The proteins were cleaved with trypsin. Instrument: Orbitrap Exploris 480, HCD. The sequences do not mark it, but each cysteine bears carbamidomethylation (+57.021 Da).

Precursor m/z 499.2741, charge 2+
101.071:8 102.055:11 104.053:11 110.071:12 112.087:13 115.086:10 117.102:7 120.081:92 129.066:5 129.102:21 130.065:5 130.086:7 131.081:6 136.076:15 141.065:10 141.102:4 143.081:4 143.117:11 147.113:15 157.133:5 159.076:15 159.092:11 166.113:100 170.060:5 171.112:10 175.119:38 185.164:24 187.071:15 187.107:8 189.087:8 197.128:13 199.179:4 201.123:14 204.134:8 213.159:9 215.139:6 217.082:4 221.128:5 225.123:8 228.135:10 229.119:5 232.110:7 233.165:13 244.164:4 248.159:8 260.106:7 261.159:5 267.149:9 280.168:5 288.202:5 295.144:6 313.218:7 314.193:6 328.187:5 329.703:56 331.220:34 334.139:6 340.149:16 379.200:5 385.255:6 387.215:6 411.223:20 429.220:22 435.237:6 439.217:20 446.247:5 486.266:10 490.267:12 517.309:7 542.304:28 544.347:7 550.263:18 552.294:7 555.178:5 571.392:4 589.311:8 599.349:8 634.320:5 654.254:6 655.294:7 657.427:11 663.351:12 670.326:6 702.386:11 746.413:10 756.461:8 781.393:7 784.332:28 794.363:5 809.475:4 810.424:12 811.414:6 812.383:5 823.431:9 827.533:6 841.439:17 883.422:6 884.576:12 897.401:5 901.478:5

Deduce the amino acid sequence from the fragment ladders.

Neutral precursor mass: 996.534 Da, from m/z 499.2741 at charge 2+.

y series, C-terminal residue first, counted from water plus a proton (19.018):
y1 175.119: +156.101 = R
y2 331.220: +156.101 = R
y3 446.247: +115.027 = D
From the end of the y ladder to the whole peptide (MH+): 551.29 = a gap (residues unknown)

The b series goes from the N-terminus, and its starting value is a proton (1.007):
b(n) 225.123: +224.116 = a gap (residues unknown)
b(n) 340.149: +115.026 = D
b(n) 439.217: +99.068 = V
b(n) 552.294: +113.077 = L/I
b(n) 823.431: +271.137 = perhaps D + R (order unknown)
Beyond the last b ion, up to the whole peptide (MH+, less water): 156.10 = R

Reading, N- to C-terminus: [gap 224.116]DVLDRR (unresolved stretches are given as masses). Read L as L or I.

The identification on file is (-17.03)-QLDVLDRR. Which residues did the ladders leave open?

- (-17.03)-QL: calculated 224.116, observed 224.116
Whole peptide: calculated 996.535 Da, measured 996.534.

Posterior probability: 0.99
Annotated peaks: {"329.703": "y(5) 2+", "175.119": "y(1)", "331.220": "y(2)", "542.304": "y(4)-NH3", "429.220": "y(3)-NH3", "411.223": "a(4)", "439.217": "b(4)", "340.149": "b(3)", "197.128": "a(2)", "112.087": "immonium R-NH3", "490.267": "prec-H2O 2+", "823.431": "b(7)", "225.123": "b(2)", "101.071": "immonium Q", "552.294": "b(5)", "387.215": "y(6) 2+", "314.193": "y(2)-NH3", "328.187": "internal-LDV", "446.247": "y(3)", "280.168": "y(4) 2+"}
Probably co-isolated: LGGLIVVAGAK (2+), giving y(1) 147.113, b(2) 171.112, b(3) 228.135, y(6) 544.347, y(7) 657.427, y(9) 827.533